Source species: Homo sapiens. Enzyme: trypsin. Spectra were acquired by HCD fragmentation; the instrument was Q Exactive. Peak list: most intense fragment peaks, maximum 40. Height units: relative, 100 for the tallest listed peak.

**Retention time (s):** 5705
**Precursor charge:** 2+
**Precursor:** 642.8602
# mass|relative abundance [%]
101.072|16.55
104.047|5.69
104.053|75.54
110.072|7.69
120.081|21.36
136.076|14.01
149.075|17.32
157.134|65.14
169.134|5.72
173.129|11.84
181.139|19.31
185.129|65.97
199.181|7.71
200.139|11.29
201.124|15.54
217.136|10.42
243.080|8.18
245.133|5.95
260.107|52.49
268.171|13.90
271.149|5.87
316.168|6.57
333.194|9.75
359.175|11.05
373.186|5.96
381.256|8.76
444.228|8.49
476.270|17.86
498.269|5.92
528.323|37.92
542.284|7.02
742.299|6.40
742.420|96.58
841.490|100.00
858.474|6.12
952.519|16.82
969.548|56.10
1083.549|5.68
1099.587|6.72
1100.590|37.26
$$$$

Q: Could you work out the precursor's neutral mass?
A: The expression (m/z − 1.00728) × 2 evaluates to 1283.706 Da.

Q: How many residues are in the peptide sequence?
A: Residues: 11.

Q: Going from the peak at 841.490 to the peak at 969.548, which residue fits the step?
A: Spacing 128.058 -> glutamine (Q), residue mass 128.059.

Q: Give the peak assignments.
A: 181.139 y1, 268.171 y2, 381.256 y3, 528.323 y4, 742.420 y6, 841.490 y7, 969.548 y8, 1100.590 y9, 185.129 b2, 316.168 b3, 444.228 b4, 952.519 y8-NH3, 476.270 y8-H2O²⁺, 542.284 y9-NH3²⁺, 157.134 a2, 173.129 internal-LS-CO, 201.124 internal-LS, 217.136 internal-LM-CO, 245.133 internal-LM, 260.107 internal-MQ, 359.175 internal-MQV, 101.072 immonium Q, 104.053 immonium M, 120.081 immonium F

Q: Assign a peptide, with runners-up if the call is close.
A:
1. ALMQVVDFLSR[Label:13C(6)] (prob. 0.99)

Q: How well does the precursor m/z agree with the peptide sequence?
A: Using the theoretical m/z of 642.8574, one obtains an error of +4.3 ppm.

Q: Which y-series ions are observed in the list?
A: y1, y2, y3, y4, y6, y7, y8 and y9.

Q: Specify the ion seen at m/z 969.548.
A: That's y8 at m/z 969.548, in other words the last 8 residues (QVVDFLSR), charge 1+.